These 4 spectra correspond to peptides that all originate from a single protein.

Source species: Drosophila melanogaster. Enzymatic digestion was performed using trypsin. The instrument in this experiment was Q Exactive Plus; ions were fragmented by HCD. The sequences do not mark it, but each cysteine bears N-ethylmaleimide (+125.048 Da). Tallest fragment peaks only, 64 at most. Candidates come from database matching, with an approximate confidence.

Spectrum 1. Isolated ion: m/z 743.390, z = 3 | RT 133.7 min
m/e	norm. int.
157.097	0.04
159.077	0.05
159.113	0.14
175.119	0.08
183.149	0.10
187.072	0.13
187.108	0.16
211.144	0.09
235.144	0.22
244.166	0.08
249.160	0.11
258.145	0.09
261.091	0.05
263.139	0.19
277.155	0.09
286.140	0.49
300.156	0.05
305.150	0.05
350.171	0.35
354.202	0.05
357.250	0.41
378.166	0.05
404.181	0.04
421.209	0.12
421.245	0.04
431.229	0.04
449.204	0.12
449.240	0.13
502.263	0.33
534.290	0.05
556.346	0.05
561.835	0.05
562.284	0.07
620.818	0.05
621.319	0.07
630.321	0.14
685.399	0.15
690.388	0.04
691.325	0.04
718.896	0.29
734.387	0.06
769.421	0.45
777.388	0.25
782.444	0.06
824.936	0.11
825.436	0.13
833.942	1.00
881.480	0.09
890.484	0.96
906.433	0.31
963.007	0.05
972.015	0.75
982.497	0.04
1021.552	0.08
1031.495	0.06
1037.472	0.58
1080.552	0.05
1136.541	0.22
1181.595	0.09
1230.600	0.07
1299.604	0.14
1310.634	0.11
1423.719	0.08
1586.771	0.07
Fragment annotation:
| m/z | ion |
|---|---|
| 357.250 | y3 |
| 556.346 | y5 |
| 782.444 | y7 |
| 561.835 | y10++ |
| 690.388 | y12++ |
| 718.896 | y13++ |
| 769.421 | y14++ |
| 833.942 | y15++ |
| 890.484 | y16++ |
| 972.015 | y17++ |
| 1021.552 | y18++ |
| 187.072 | b2 |
| 286.140 | b3 |
| 449.204 | b4 |
| 562.284 | b5 |
| 691.325 | b6 |
| 824.936 | y15-H2O++ |
| 825.436 | y15-NH3++ |
| 881.480 | y16-H2O++ |
| 963.007 | y17-H2O++ |
| 159.077 | a2 |
| 258.145 | a3 |
| 421.209 | a4 |
| 534.290 | a5 |
| 183.149 | int(PL-CO) |
| 211.144 | int(PL) |
| 235.144 | int(VY-CO) |
| 249.160 | int(YL-CO) |
| 263.139 | int(VY) |
| 277.155 | int(YL) |
| 378.166 | int(DVY) |
Interpretation: ADVYLETGQELRAPEAQPLK
Match confidence: confident
Lower-ranked matches: none
Likely interfering peptide: SVYVMEFQPTER/2 at m/z 743.35, with y1 175.119, b2 187.108, b3 350.171, b4 449.240, y4 502.263, y5 630.321, y6 777.388, y7 906.433, y8 1037.472, y9 1136.541, y10 1299.604

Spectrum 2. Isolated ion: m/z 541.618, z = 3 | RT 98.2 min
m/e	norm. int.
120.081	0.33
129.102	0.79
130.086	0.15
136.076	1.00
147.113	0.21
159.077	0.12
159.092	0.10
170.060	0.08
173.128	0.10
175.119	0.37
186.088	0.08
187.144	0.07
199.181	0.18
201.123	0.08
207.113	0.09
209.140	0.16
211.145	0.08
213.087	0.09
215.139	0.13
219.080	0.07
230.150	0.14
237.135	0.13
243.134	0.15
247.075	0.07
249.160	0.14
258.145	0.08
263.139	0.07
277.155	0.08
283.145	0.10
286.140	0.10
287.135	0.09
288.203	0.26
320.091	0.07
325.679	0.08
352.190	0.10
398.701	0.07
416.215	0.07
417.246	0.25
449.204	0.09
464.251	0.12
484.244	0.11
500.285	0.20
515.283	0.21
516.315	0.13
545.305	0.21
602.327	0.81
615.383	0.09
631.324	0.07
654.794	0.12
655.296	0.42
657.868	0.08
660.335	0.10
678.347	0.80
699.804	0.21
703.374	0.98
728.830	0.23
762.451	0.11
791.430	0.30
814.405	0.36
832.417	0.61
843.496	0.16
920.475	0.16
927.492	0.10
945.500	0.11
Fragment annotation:
| m/z | ion |
|---|---|
| 175.119 | y1 |
| 288.203 | y2 |
| 417.246 | y3 |
| 545.305 | y4 |
| 602.327 | y5 |
| 703.374 | y6 |
| 352.190 | y6++ |
| 832.417 | y7 |
| 945.500 | y8 |
| 230.150 | b2 |
| 416.215 | b4 |
| 515.283 | b5 |
| 258.145 | b5++ |
| 678.347 | b6 |
| 791.430 | b7 |
| 920.475 | b8 |
| 814.405 | y7-H2O |
| 927.492 | y8-H2O |
| 464.251 | y8-H2O++ |
| 660.335 | b6-H2O |
| 159.077 | int(TG) |
| 186.088 | int(GQ) |
| 215.139 | int(LE-CO) |
| 243.134 | int(LE) |
| 249.160 | int(YL-CO) |
| 263.139 | int(VY) |
| 277.155 | int(YL) |
| 286.140 | int(ADV) |
| 287.135 | int(TGQ) |
| 449.204 | int(ADVY) |
| 136.076 | Y immonium |
Interpretation: TKADVYLETGQELR
Match confidence: confident
Lower-ranked matches: none

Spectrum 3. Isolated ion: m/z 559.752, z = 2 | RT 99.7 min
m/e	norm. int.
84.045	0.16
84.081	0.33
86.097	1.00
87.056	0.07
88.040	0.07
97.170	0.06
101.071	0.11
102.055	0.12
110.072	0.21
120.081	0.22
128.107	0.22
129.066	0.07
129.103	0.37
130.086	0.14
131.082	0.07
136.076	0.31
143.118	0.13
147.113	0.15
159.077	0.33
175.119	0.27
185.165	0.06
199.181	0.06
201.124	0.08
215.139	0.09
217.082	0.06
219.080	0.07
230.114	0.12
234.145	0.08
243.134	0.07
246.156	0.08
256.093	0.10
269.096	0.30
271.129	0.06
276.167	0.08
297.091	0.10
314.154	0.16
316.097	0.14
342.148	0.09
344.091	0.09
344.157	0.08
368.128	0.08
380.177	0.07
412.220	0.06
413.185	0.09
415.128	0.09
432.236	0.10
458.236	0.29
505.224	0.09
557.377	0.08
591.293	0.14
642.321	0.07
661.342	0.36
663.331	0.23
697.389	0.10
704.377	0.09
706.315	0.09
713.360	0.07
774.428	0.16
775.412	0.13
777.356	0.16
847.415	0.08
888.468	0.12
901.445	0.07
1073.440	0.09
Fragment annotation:
| m/z | ion |
|---|---|
| 147.113 | y1 |
| 591.293 | y5 |
| 704.377 | y6 |
| 775.412 | y7 |
| 344.091 | b2 |
| 415.128 | b3 |
| 129.103 | y1-H2O |
| 130.086 | y1-NH3 |
| 88.040 | a1 |
| 316.097 | a2 |
| 413.185 | int(CAI) |
| 84.045 | Q-NH3 immonium |
| 84.081 | K-NH3 immonium |
| 86.097 | L/I immonium |
| 87.056 | N immonium |
| 101.071 | Q immonium |
Interpretation: DCAIANMQK
Match confidence: confident
Lower-ranked matches: none
Likely interfering peptide: TGANLTQWAR/2 at m/z 559.29, with b2 159.077, y1 175.119, b3 230.114, y2 246.156, b4 344.157, y3 432.236, y5 661.342, y6 774.428, y7 888.468

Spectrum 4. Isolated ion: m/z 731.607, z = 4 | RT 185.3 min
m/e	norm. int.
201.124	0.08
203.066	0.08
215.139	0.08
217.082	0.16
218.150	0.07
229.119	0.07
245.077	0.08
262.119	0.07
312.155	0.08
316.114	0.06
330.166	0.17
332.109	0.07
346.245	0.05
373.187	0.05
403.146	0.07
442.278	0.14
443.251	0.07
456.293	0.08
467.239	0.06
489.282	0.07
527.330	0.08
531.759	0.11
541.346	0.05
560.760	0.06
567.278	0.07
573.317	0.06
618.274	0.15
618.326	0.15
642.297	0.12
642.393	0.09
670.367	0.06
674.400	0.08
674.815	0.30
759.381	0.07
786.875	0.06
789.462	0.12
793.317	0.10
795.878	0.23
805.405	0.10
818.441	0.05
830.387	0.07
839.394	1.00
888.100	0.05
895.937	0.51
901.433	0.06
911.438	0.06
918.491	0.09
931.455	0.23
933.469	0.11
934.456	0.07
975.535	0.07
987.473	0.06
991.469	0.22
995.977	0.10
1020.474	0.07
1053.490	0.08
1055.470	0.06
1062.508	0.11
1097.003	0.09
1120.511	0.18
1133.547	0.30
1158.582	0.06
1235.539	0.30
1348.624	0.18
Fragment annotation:
| m/z | ion |
|---|---|
| 218.150 | y2 |
| 346.245 | y3 |
| 805.405 | y7 |
| 934.456 | y8 |
| 312.155 | y8+++ |
| 991.469 | y9 |
| 1120.511 | y10 |
| 560.760 | y10++ |
| 1235.539 | y11 |
| 618.274 | y11++ |
| 1348.624 | y12 |
| 674.815 | y12++ |
| 795.878 | y14++ |
| 839.394 | y15++ |
| 895.937 | y16++ |
| 931.455 | y17++ |
| 995.977 | y18++ |
| 1053.490 | y19++ |
| 1097.003 | y20++ |
| 888.100 | y24+++ |
| 262.119 | b2 |
| 489.282 | b4 |
| 618.326 | b5 |
| 818.441 | b7 |
| 933.469 | b8 |
| 467.239 | b8++ |
| 1062.508 | b9 |
| 531.759 | b9++ |
| 1133.547 | b10 |
| 567.278 | b10++ |
| 201.124 | y2-NH3 |
| 786.875 | y14-H2O++ |
| 830.387 | y15-H2O++ |
| 373.187 | b3-NH3 |
| 203.066 | int(SD) |
| 217.082 | int(SE) |
| 229.119 | int(VE) |
| 245.077 | int(DE) |
| 316.114 | int(DEA) |
| 330.166 | int(EIS) |
| 332.109 | int(SDE) |
| 403.146 | int(SDEA) |
| 443.251 | int(LSEL) |
Interpretation: FNKVEISDEALSELLDEGENSEEKAK
Match confidence: confident
Lower-ranked matches: none

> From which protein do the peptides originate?
Organic cation transporter-like protein (Orct2, Q95R48).

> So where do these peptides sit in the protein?
DCAIANMQK (278-286), FNKVEISDEALSELLDEGENSEEKAK (290-315), TKADVYLETGQELR (531-544), ADVYLETGQELRAPEAQPLK (533-552).

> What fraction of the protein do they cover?
That is 57 of 567 residues, so 10%.